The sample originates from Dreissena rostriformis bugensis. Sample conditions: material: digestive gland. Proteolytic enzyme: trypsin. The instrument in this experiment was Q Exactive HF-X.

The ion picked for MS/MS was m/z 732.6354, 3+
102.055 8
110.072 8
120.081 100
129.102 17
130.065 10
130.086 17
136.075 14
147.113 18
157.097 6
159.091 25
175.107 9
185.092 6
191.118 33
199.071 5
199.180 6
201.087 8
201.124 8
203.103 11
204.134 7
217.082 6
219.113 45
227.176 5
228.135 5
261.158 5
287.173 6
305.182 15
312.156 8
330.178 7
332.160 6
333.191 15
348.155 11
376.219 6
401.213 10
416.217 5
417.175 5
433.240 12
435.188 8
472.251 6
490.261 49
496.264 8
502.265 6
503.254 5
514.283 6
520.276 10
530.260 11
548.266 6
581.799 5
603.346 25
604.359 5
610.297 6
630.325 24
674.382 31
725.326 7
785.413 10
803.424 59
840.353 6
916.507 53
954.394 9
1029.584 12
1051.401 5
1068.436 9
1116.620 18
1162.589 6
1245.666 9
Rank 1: TTFSNWDEFNNDDNYWK (99%)
Mods: none
Formula: C99H126N24O34
Calculated mass: 2194.8868 Da
Mass error: -1.1 ppm
Matched intensity: 32%
Backbone bonds with an ion: 8 of 16
Protein match: NADP-dependent oxidoreductase domain-containing protein (DPMN_070776, A0A9D4BVX2)
Location: 261-277
Peak identities: 102.06 = imm(E); 120.08 = imm(F); 129.10 = y1-H2O+; 130.09 = y1-NH3+; 136.08 = imm(Y); 147.11 = y1+; 159.09 = imm(W); 175.11 = a2+; 185.09 = b2-H2O+; 203.10 = b2+; 332.16 = b3-H2O+; 333.19 = y2+; 610.30 = y4+; 725.33 = y5+; 840.35 = y6+; 954.39 = y7+; 1051.40 = y8-NH3+; 1068.44 = y8+